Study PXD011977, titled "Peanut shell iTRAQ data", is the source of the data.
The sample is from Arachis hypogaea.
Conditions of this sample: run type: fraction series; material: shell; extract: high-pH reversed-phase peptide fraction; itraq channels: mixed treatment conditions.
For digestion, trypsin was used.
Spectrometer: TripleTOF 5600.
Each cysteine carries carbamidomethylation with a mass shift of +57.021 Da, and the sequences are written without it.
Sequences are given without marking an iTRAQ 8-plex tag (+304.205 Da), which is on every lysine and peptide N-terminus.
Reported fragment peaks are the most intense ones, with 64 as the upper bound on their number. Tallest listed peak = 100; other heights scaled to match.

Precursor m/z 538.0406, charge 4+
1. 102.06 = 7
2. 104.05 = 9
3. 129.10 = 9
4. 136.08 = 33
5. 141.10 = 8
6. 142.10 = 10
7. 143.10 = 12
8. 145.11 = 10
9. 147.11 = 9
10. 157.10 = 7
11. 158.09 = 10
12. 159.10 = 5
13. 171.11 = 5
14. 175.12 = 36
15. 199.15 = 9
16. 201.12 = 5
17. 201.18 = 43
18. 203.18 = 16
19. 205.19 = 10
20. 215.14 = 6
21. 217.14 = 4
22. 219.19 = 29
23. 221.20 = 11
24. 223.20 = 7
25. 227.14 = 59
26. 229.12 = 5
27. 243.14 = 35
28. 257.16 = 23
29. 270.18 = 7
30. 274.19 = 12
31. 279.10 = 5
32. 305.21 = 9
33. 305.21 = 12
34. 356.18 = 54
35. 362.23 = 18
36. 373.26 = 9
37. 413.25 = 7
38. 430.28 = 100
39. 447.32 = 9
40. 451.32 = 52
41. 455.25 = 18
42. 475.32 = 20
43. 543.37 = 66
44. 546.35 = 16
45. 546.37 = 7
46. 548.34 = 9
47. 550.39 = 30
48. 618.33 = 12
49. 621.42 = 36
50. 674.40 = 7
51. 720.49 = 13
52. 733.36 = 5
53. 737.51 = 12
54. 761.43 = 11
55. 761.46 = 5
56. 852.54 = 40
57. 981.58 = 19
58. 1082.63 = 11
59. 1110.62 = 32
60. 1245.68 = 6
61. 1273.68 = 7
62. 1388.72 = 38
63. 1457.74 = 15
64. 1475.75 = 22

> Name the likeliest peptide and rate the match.
KDEEYDSMLGVVR
Estimated confidence: 0.99

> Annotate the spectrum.
175.12  y1
274.19  y2
373.26  y3
430.28  y4
543.37  y5
674.40  y6
761.43  y7
737.51  b1
852.54  b2
981.58  b3
1110.62  b4
1273.68  b5
1388.72  b6
1475.75  b7
158.09  y1-NH3
257.16  y2-NH3
413.25  y4-NH3
1457.74  b7-H2O
1082.63  a4
129.10  int GV-CO
157.10  int GV
171.11  int LG
199.15  int VV
270.18  int LGV
102.06  imm. E
104.05  imm. M
136.08  imm. Y
305.21  tag ion